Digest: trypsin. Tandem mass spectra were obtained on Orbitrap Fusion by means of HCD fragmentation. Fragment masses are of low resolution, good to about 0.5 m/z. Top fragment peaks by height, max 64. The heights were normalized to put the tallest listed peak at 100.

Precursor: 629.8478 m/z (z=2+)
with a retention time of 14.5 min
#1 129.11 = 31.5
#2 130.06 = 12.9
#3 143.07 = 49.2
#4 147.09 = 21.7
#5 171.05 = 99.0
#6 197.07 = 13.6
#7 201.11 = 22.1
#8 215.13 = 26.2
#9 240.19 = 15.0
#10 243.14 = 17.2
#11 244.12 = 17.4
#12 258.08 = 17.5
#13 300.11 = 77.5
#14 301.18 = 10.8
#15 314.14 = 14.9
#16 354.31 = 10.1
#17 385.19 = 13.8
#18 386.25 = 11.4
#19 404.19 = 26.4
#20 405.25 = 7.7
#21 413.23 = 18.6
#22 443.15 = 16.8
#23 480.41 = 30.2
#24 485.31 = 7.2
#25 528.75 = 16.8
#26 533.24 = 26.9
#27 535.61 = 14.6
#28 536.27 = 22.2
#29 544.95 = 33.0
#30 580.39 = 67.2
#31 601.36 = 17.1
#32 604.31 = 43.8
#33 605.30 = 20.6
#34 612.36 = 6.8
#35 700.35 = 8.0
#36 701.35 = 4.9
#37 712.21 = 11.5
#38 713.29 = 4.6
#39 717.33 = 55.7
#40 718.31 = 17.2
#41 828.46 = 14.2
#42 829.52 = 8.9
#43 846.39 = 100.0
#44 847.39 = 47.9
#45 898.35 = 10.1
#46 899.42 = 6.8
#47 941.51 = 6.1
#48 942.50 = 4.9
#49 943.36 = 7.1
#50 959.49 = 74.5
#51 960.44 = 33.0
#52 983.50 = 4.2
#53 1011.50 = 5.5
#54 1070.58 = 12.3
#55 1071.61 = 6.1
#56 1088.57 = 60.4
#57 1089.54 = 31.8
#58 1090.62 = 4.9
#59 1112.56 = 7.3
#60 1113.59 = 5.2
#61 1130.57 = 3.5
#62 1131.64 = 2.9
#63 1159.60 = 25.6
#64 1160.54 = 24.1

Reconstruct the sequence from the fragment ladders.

For precursor m/z 629.8478 and charge 2+: neutral mass 1257.681 Da.

y ions read from the C-terminal end; the starting point is water plus a proton (19.018):
y1 147.09: +128.07 = K/Q
y3 404.19: +257.10 = perhaps A + W, or E + K/Q, or R + T (order unknown)
y4 533.24: +129.05 = E
y5 604.31: +71.07 = A
y6 717.33: +113.02 = L/I
y7 846.39: +129.06 = E
y8 959.49: +113.10 = L/I
y9 1088.57: +129.08 = E
y10 1159.60: +71.03 = A
Taking the last y ion from MH+ leaves 99.09 = V

b ladder as read from the N-terminus, with a proton (1.007) as the base:
b2 171.05: +170.04 = perhaps A + V, or G + L/I (order unknown)
b3 300.11: +129.06 = E
b4 413.23: +113.12 = L/I
b? 983.50: +570.27 = a stretch that the mass alone does not identify
b? 1112.56: +129.06 = E
(MH+ - H2O) less the final b ion: 128.12 = K/Q

The complement of y 404.19 lies 127.99 from b 983.50: K/Q

Spectrum assigned to VAEIELAEKEK (calc. 1257.682 Da). Note that the steps do not separate L from I or K from Q.

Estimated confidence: confident
Identified fragments: 147.09 y1; 404.19 y3; 533.24 y4; 604.31 y5; 717.33 y6; 846.39 y7; 959.49 y8; 480.41 y8²⁺; 1088.57 y9; 544.95 y9²⁺; 1159.60 y10; 580.39 y10²⁺; 171.05 b2; 300.11 b3; 413.23 b4; 983.50 b9; 1112.56 b10; 129.11 y1-H2O; 258.08 y2-H2O; 700.35 y6-NH3; 828.46 y7-H2O; 941.51 y8-H2O; 1070.58 y9-H2O; 143.07 a2; 385.19 a4; 405.25 y3 isotope; 605.30 y5 isotope; 718.31 y6 isotope; 829.52 y7-H2O isotope; 847.39 y7 isotope; 960.44 y8 isotope; 1089.54 y9 isotope; 1113.59 b10 isotope